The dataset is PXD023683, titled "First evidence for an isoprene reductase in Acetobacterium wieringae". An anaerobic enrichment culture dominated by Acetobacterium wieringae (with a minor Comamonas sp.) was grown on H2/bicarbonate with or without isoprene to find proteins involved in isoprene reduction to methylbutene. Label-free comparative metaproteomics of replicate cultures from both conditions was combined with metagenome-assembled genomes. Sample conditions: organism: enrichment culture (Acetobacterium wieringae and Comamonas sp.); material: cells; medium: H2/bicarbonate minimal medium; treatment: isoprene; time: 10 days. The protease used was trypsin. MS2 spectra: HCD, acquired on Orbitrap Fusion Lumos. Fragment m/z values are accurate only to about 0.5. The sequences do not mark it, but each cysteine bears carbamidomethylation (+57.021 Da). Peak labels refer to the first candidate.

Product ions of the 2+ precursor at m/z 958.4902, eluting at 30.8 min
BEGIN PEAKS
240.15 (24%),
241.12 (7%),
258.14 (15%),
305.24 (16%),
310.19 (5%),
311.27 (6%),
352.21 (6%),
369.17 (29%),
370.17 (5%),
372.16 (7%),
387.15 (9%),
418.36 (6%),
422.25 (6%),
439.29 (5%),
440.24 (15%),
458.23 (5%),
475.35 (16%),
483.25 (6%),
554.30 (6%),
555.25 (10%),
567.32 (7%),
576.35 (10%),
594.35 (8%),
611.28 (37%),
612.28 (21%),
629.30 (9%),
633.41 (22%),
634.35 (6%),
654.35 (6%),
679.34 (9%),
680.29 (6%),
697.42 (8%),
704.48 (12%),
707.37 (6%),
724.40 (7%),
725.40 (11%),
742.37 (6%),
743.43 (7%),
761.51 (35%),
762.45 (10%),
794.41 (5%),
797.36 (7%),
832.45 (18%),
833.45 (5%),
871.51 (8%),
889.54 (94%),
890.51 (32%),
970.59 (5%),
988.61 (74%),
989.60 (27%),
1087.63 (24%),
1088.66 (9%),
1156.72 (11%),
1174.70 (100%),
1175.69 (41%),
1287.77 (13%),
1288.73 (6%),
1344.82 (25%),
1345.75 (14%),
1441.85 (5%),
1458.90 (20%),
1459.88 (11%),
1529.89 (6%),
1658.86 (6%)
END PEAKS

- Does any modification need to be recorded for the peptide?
  No reportable modification.

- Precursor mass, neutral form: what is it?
  M = (m/z − 1.00728) × 2 = 1914.966 Da.

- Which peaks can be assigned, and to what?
  - 305.24: y3
- 418.36: y4
- 475.35: y5
- 576.35: y6
- 633.41: y7
- 704.48: y8
- 761.51: y9
- 832.45: y10
- 889.54: y11
- 988.61: y12
- 1087.63: y13
- 1174.70: y14
- 1287.77: y15
- 1344.82: y16
- 1458.90: y17
- 1529.89: y18
- 1658.86: y19
- 258.14: b2
- 387.15: b3
- 458.23: b4
- 629.30: b6
- 742.37: b7
- 743.43: y9-H2O
- 871.51: y11-H2O
- 970.59: y12-H2O
- 1156.72: y14-H2O
- 240.15: b2-H2O
- 369.17: b3-H2O
- 440.24: b4-H2O
- 554.30: b5-H2O
- 555.25: b5-NH3
- 611.28: b6-H2O
- 724.40: b7-H2O
- 725.40: b7-NH3
- 634.35: y7 isotope
- 762.45: y9 isotope
- 833.45: y10 isotope
- 890.51: y11 isotope
- 989.60: y12 isotope
- 1088.66: y13 isotope
- 1175.69: y14 isotope
- 1288.73: y15 isotope
- 1345.75: y16 isotope
- 1459.88: y17 isotope

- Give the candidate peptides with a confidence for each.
  #1 EQEANGISVVGAGAGTGISAK	99%

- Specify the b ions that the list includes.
  b2, b3, b4, b6 and b7.

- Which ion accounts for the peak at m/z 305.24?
  The signal at m/z 305.24 is annotated y3: the last 3 residues (SAK), charge 1+.

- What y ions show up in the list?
  y3, y4, y5, y6, y7, y8, y9, y10, y11, y12, y13, y14, y15, y16, y17, y18 and y19.

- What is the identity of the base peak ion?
  The ion at m/z 1174.70 is y14, corresponding to the last 14 residues (SVVGAGAGTGISAK), charge 1+.